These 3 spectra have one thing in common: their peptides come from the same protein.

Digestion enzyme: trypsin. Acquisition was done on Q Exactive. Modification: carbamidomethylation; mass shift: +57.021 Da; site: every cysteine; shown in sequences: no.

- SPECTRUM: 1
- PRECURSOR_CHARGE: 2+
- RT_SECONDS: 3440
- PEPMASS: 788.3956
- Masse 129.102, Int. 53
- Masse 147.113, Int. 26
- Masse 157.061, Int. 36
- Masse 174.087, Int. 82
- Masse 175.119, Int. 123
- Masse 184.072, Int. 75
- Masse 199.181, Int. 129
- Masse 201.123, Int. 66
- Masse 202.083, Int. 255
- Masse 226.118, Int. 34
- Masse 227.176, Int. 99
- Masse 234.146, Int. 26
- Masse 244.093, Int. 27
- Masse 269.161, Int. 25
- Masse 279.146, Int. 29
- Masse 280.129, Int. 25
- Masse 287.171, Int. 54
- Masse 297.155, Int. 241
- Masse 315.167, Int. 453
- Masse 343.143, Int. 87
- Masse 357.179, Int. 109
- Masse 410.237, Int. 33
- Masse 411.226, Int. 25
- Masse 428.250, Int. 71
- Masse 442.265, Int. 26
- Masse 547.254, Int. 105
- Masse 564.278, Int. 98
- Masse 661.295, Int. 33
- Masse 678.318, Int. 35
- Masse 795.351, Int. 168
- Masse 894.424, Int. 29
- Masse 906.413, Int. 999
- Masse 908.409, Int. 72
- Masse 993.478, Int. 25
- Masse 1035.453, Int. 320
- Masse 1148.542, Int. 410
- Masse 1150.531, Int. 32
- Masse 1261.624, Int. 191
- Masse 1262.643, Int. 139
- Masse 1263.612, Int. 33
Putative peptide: NSILLEPMNPYER (confidence 99%)
Peak labels:
174.087,a2+
175.119,y1+
184.072,b2-H2O+
199.181,int(IL-CO)
201.123,int(SI)
202.083,b2+
227.176,int(IL)
287.171,a3+
297.155,b3-H2O+
315.167,b3+
343.143,int(PMN)
410.237,b4-H2O+
411.226,b4-NH3+
428.250,b4+
547.254,y4-NH3+
564.278,y4+
661.295,y5-NH3+
678.318,y5+
906.413,y7+
1035.453,y8+
1148.542,y9+
1261.624,y10+

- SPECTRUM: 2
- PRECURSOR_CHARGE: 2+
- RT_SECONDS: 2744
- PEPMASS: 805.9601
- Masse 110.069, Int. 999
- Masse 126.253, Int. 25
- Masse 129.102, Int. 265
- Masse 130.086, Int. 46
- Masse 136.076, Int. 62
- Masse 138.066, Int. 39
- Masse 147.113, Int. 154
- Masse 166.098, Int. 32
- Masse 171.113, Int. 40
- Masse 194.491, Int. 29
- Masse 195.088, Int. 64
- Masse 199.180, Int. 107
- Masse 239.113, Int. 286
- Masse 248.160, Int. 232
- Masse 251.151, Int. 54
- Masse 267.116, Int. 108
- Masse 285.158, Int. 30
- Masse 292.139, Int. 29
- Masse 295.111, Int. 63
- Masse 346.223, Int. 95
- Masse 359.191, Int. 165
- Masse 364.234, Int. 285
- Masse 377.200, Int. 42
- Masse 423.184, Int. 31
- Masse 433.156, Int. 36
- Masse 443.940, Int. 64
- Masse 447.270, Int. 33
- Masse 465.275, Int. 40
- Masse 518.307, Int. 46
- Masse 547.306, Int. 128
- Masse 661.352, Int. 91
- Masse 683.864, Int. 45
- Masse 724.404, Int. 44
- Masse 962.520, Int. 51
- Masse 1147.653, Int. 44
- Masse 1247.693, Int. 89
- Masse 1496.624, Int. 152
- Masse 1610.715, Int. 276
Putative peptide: LIHTALSTINGIETK (confidence 99%)
Peak labels:
110.069,imm H
129.102,y1-H2O+
130.086,y1-NH3+
147.113,y1+
171.113,int(GI)
199.180,a2+
239.113,int(HT)
248.160,y2+
251.151,int(IH)
285.158,int(ING)
346.223,b3-H2O+
359.191,y3-H2O+
364.234,b3+
377.200,y3+
447.270,b4-H2O+
465.275,b4+
518.307,b5-H2O+
547.306,y5+
661.352,y6+
683.864,y13-H2O++
724.404,b14-NH3++
962.520,y9+
1247.693,y12+

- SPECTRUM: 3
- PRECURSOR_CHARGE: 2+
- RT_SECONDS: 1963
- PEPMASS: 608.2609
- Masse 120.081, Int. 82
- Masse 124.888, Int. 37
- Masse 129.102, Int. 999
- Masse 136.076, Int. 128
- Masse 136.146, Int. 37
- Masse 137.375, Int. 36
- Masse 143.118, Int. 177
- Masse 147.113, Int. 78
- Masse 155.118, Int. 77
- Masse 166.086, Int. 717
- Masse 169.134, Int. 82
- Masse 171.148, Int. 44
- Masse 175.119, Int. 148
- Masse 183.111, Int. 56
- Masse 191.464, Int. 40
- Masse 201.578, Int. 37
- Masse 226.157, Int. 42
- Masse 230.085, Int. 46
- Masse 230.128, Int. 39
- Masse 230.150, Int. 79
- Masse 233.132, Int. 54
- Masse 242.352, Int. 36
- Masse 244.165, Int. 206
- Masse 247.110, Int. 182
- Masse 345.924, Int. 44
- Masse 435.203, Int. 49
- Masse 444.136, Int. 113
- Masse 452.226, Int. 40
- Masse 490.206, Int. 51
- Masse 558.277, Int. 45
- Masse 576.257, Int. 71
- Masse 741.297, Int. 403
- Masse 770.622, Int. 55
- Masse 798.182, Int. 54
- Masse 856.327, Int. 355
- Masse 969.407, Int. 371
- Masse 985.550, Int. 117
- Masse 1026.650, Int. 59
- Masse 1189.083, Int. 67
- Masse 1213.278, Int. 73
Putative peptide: VM[Oxidation]LDCENYR (confidence 99%)
Peak labels:
136.076,imm Y
175.119,y1+
183.111,b2-CH4SO+
247.110,b2+
435.203,y3-NH3+
452.226,y3+
576.257,p-CH4SO++
741.297,y5+
856.327,y6+
969.407,y7+

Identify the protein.
RNA-binding protein KhpB (khpB, A0AAE6M8Q9, Treponema phagedenis).

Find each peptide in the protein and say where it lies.
VMLDCENYR (153-161), NSILLEPMNPYER (184-196), LIHTALSTINGIETK (198-212).

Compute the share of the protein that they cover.
Sequence coverage is 16% (37 of 229 residues).